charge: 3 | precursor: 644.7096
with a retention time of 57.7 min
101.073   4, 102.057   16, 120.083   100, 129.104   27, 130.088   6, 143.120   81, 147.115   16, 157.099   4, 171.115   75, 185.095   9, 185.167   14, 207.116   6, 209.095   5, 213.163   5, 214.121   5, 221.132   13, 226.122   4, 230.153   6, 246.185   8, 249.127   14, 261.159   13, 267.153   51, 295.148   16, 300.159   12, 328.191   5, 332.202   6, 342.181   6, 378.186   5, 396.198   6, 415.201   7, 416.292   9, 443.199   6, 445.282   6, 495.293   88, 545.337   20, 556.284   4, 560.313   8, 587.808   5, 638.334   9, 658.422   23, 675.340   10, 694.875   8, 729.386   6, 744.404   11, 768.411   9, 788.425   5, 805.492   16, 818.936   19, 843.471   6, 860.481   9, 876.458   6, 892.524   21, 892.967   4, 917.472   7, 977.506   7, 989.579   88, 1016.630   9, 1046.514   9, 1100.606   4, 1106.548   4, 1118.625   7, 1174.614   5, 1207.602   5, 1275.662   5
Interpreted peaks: 129.104: y1-H2O+ | 102.057: imm E | 147.115: y1+ | 185.167: a2+ | 1016.630: y9+ | 860.481: y15++ | 638.334: b11++ | 694.875: b12++ | 130.088: y1-NH3+ | 213.163: b2+ | 1275.662: b11+ | 328.191: b3+
Candidates, best first: {"VLDMLSEKPYVINLGLK": "90%"}
Mods: none | Calculated mass: 1931.0802 Da | Mass error: +13.9 ppm | Cleavages seen: 6 of 16 | Residues the ladder does not order: V1-L2, M4-K8, P9-V11, N13-L16
Another precursor seems to contribute: GLEPSFIEAVVK [z=2] - 171.115: b2+ | 246.185: y2+ | 300.159: b3+ | 416.292: y4+ | 545.337: y5+ | 658.422: y6+ | 744.404: b7+ | 805.492: y7+ | 892.524: y8+ | 989.579: y9+ | 1118.625: y10+

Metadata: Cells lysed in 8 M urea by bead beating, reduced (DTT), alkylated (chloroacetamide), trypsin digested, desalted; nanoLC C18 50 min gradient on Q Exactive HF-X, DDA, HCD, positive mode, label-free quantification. Sample details: material: bacterial cells; medium: meat simulation medium; time: exponential growth phase. Enzyme: trypsin. Spectra were recorded on Q Exactive HF-X using HCD fragmentation.